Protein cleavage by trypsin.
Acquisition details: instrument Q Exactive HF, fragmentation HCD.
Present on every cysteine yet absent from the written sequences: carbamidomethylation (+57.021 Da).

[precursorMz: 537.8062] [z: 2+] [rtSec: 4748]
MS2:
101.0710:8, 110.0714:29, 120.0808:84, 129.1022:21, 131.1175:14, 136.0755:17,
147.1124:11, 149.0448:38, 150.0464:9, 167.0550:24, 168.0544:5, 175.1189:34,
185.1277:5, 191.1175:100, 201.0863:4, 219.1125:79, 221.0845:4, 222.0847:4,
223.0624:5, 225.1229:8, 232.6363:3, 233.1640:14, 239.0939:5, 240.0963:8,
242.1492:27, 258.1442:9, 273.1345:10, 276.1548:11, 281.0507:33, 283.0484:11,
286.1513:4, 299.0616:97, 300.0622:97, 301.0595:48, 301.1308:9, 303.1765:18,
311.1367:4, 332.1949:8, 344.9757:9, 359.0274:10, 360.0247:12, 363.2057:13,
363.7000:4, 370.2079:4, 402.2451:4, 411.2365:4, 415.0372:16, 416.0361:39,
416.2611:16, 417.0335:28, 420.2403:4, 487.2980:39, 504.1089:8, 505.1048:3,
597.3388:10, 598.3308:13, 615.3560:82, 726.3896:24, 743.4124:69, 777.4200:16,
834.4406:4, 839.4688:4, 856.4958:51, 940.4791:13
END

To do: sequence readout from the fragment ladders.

Taking the precursor at m/z 537.8062 with its charge of 2+, we get a neutral mass of 1073.598 Da.

From a start of water plus a proton (19.018), the y ions read from the C-terminal end:
y1 175.1189: +156.1011 = R
y2 303.1765: +128.0576 = Q
y3 416.2611: +113.0846 = L/I
y4 487.2980: +71.0369 = A
y5 615.3560: +128.0580 = Q
y6 743.4124: +128.0564 = Q
y7 856.4958: +113.0834 = L/I
Delta mass, final y ion to intact peptide (MH+): 218.11 = perhaps A + F (order unknown)

From the N-terminus, the b series, with one proton (1.007) as its origin:
b2 219.1125: +218.1052 = perhaps A + F (order unknown)
b3 332.1949: +113.0824 = L/I

The steps fix [218.1052 Da]LQQALQR, where a mass stands for residues that they leave open. Any L could be I.

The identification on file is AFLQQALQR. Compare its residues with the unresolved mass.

Gap 218.1052 -> AF (218.106)
Its calculated mass is 1073.598 Da, and the precursor gives 1073.598.

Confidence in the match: confident, 99%
Peak identities:
- imm. Q, 101.0710
- imm. F, 120.0808
- y1+, 175.1189
- internal AL, 185.1277
- a2+, 191.1175
- b2+, 219.1125
- internal LQ, 242.1492
- y2-NH3+, 286.1513
- y2+, 303.1765
- b3+, 332.1949
- y6-NH3++, 363.7000
- internal LQQ, 370.2079
- y3+, 416.2611
- y7-NH3++, 420.2403
- y4+, 487.2980
- y5-NH3+, 598.3308
- y5+, 615.3560
- y6-NH3+, 726.3896
- y6+, 743.4124
- y7-NH3+, 839.4688
- y7+, 856.4958